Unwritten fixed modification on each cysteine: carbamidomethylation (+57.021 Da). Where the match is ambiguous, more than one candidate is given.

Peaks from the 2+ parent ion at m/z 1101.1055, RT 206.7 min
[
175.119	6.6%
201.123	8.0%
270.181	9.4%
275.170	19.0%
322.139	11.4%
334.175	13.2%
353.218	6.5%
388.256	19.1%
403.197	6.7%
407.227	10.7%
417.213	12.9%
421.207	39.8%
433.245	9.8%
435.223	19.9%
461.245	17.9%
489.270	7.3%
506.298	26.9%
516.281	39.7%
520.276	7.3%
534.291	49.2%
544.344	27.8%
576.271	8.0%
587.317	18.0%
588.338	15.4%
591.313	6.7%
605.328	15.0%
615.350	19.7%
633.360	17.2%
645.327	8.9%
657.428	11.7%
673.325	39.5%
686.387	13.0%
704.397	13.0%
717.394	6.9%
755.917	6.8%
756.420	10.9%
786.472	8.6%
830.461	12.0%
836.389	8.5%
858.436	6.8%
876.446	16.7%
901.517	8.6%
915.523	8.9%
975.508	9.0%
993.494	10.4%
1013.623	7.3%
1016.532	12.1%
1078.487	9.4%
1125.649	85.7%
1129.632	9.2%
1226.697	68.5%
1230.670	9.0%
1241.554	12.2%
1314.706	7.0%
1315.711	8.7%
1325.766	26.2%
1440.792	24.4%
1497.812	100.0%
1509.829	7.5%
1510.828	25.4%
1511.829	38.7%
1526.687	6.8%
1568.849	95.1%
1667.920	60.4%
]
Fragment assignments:
- 201.123: b2
- 270.181: int. GIV
- 275.170: y3
- 322.139: int. TYG
- 334.175: int. YGI
- 388.256: y4
- 403.197: b4-H2O
- 421.207: b4
- 433.245: int. YGIV
- 435.223: int. TYGI
- 506.298: a5
- 516.281: b5-H2O
- 534.291: b5
- 544.344: y6
- 615.350: b6-H2O
- 633.360: b6
- 657.428: y7
- 686.387: b7-H2O
- 704.397: b7
- 786.472: y8
- 858.436: b9-H2O
- 876.446: b9
- 975.508: b10
- 1125.649: y11
- 1226.697: y12
- 1325.766: y13
- 1440.792: y14
- 1497.812: y15
- 1568.849: y16
- 1667.920: y17
Top candidate: VTYGIVAGDVTPIEEIGVIGAK
Match confidence: 99%
Modified residues: none
Calculated monoisotopic mass: 2200.1991 Da
Precursor mass error: -1.2 ppm
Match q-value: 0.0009
Neutral mass: 2200.196 Da

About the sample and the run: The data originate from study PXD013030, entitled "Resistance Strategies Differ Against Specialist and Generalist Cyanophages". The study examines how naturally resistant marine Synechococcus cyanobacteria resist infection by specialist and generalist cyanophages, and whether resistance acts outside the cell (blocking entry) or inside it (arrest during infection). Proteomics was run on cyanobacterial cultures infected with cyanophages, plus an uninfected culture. Sample conditions: organism: Synechococcus; treatment: cyanophage infection. Peptides were produced with trypsin as the protease. Measured on Q Exactive (HCD).